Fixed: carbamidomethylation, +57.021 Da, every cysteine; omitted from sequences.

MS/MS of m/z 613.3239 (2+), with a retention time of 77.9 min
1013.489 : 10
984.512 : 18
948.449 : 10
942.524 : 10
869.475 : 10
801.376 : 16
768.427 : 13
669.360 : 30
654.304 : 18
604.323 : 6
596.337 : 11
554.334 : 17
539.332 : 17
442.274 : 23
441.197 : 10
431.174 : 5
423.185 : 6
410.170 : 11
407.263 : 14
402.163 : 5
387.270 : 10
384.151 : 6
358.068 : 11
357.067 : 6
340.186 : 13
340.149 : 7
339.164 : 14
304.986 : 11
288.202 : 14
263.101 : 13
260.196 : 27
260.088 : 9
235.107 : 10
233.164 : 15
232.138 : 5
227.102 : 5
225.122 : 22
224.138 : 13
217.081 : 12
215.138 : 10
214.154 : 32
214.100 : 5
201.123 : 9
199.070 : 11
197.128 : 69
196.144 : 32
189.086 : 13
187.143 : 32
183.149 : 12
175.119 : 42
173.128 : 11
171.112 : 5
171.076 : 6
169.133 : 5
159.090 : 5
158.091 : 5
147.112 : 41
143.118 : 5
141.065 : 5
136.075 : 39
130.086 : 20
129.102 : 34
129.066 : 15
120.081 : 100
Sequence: QLDTVDFFLK, probability 99%
Formula: C58H88N12O17
Explained intensity: 54%
Bond coverage: 8 of 9
Protein match: Spatacsin (Spg11, Q3UHA3)
Protein's organism: Mus musculus
Neutral mass: 1224.633 Da
Residues the ladder does not order: Q1-L2
Peak annotations: [(120.081, "immonium F"), (129.102, "y1-H2O"), (130.086, "y1-NH3"), (147.112, "y1"), (173.128, "int TV-CO"), (189.086, "int DT-CO"), (199.070, "int DT-H2O"), (201.123, "int TV"), (214.154, "a2"), (217.081, "int DT"), (224.138, "b2-H2O"), (225.122, "b2-NH3"), (235.107, "int DF-CO"), (260.196, "y2"), (263.101, "int DF"), (339.164, "b3-H2O"), (340.149, "b3-NH3"), (407.263, "y3"), (410.170, "int DFF"), (431.174, "int DTVD"), (441.197, "b4-NH3"), (554.334, "y4"), (604.323, "p-H2O++"), (654.304, "b6-H2O"), (669.360, "y5"), (768.427, "y6"), (801.376, "b7-H2O"), (869.475, "y7"), (948.449, "b8-H2O"), (984.512, "y8")]

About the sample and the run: Organism of origin: Mus musculus. Conditions of this sample: material: male germ cells; fraction: fraction 3. Proteins were digested with trypsin. Measured on Q Exactive HF (HCD).